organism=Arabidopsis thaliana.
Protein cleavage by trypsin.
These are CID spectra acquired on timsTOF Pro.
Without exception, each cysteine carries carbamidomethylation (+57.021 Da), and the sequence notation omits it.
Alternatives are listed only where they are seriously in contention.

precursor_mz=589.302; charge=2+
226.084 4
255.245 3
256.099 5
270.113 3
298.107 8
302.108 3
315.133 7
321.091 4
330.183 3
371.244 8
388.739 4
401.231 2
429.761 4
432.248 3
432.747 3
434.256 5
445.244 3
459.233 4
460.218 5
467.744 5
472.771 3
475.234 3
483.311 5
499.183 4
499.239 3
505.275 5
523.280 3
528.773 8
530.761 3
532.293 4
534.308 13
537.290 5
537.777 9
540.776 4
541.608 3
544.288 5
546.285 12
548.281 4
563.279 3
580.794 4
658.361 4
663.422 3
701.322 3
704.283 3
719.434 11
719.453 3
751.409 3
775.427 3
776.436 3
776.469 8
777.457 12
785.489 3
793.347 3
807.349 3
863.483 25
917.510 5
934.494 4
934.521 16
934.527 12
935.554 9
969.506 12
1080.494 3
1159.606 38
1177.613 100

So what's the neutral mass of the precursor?
First m/z − 1.00728, then × 2: 1176.589 Da.

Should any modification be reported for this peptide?
No modification to report.

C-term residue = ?
Arginine (R).

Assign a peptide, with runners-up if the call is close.
NEASGGKYVPR - 0.99

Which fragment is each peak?
1177.613	prec
863.483	y8
934.521	y9
534.308	y4
719.434	y6
371.244	y3
298.107	b3-NH3
315.133	b3
580.794	prec-NH3++
226.084	b2-H2O
499.183	b6-NH3
532.293	y10++
432.747	y8++ 13C
432.248	y8++
330.183	internal SGGK
523.280	y10-H2O++

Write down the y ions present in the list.
y3, y4, y6, y8, y9 and y10.